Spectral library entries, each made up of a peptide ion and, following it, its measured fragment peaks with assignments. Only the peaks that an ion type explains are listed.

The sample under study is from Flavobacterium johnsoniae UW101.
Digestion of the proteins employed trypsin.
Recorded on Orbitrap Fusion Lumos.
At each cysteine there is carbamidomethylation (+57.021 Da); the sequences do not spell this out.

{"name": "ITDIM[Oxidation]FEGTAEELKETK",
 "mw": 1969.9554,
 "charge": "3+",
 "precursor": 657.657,
 "peaks": [[1529.711, 538, "y13 isotope"], [1528.712, 334, "y13"], [1464.703, 705, "y13-64"], [1381.673, 4797, "y12"], [1363.668, 882, "y12-18"], [1234.607, 5200, "y11"], [1216.596, 1800, "y11-18"], [1105.566, 9999, "y10"], [1087.554, 1272, "y10-18"], [1048.544, 1767, "y9"], [960.461, 611, "b9-64"], [947.498, 3657, "y8"], [929.437, 1832, "y16^2"], [920.433, 695, "y16-18^2"], [897.437, 1382, "y16-64^2"], [878.913, 1783, "y15^2"], [876.461, 2844, "y7"], [846.915, 1330, "y15-64^2"], [821.400, 1114, "y14^2"], [789.404, 1031, "y14-64^2"], [764.860, 3291, "y13^2"], [755.855, 1064, "y13-18^2"], [747.421, 2436, "y6"], [732.862, 1651, "y13-64^2"], [729.410, 447, "y6-18"], [691.341, 2351, "y12^2"], [682.335, 469, "y12-18^2"], [618.379, 2175, "y5"], [617.807, 1022, "y11^2"], [609.302, 524, "y11-18^2 isotope"], [608.804, 429, "y11-18^2"], [590.281, 370, "b5"], [553.287, 1056, "y10^2"], [537.233, 318, "int IM[Oxidation]FE"], [523.220, 414, "int DIM[Oxidation]F"], [505.295, 2949, "y4"], [487.285, 387, "y4-18"], [477.198, 1943, "int TDIM[Oxidation]"], [474.253, 513, "y8^2"], [443.247, 396, "b4"], [443.212, 399, "int AEEL"], [424.151, 1874, "int M[Oxidation]FE"], [415.253, 805, "a4"], [408.193, 467, "int IM[Oxidation]F"], [377.201, 1610, "y3"], [376.152, 3235, "int DIM[Oxidation]"], [371.227, 384, "int ELK"], [359.190, 1689, "y3-18"], [330.164, 4604, "b3"], [330.128, 415, "int AEE"], [312.154, 2888, "b3-18"], [295.110, 1637, "int M[Oxidation]F"], [277.117, 1022, "int FE"], [267.114, 2118, "int M[Oxidation]F-28"], [261.125, 1811, "int IM[Oxidation]"], [249.122, 607, "int FE-28"], [248.159, 3891, "y2"], [230.148, 614, "y2-18"], [229.117, 1011, "int DI"], [217.081, 1178, "int TD"], [215.138, 2666, "b2"], [201.122, 2472, "int DI-28"], [201.086, 317, "int AE"], [197.127, 1108, "b2-18"], [187.143, 5180, "a2"], [180.101, 1280, "y3-18^2"]]}
Confidence in the match: high

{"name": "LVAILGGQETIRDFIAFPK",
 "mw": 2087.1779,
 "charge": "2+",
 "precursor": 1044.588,
 "peaks": [[1876.016, 464, "y17"], [1845.007, 2031, "b17"], [1817.014, 3911, "a17"], [1805.980, 438, "y16 isotope"], [1804.979, 351, "y16"], [1697.943, 1731, "b16"], [1691.895, 3198, "y15"], [1674.878, 419, "y15-17"], [1673.882, 203, "y15-18"], [1669.947, 1661, "a16"], [1626.909, 700, "b15"], [1598.912, 1106, "a15"], [1578.813, 5356, "y14"], [1560.801, 270, "y14-18"], [1521.792, 1308, "y13"], [1513.825, 736, "b14"], [1464.770, 411, "y12"], [1447.747, 256, "y12-17"], [1366.757, 1205, "b13"], [1319.679, 184, "y11-17"], [1251.731, 209, "b12"], [1207.672, 709, "y10"], [1106.629, 281, "y9"], [993.545, 498, "y8"], [938.516, 285, "y17^2"], [902.993, 193, "y16^2"], [846.452, 245, "y15^2"], [722.416, 328, "y6"], [684.385, 320, "b13^2 isotope"], [683.883, 306, "b13^2"], [510.362, 324, "b5"], [482.368, 226, "a5"], [462.268, 777, "y4"], [397.279, 2264, "b4"], [391.232, 1803, "y3"], [373.221, 203, "y3-18"], [369.284, 2066, "a4"], [355.232, 254, "int AILG"], [341.217, 254, "int ILGG"], [298.211, 765, "int AIL"], [284.195, 9535, "b3"], [245.127, 327, "int FP"], [244.164, 9999, "y2"], [227.174, 370, "int IL"], [227.138, 217, "y2-17"], [226.154, 2002, "y2-18"], [217.132, 249, "int FP-28"], [213.159, 5532, "b2"], [199.179, 200, "int IL-28"], [185.164, 2854, "a2"], [185.127, 600, "int AI"], [171.112, 182, "int VA"], [157.132, 954, "int AI-28"]]}
Confidence in the match: high

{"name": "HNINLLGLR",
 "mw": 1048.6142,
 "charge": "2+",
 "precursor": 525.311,
 "peaks": [[912.557, 9569, "y8"], [895.538, 923, "y8-17"], [798.515, 5683, "y7"], [685.431, 2822, "y6"], [571.391, 871, "y5"], [516.799, 944, "precursor-17^2"], [458.306, 883, "y4"], [365.190, 463, "b3"], [347.181, 1272, "b3-18"], [345.223, 977, "y3"], [252.108, 4519, "b2"], [235.081, 939, "b2-17"], [228.133, 773, "int NI"], [175.118, 1584, "y1"], [110.070, 9999, "immonium H"]]}
Confidence in the match: high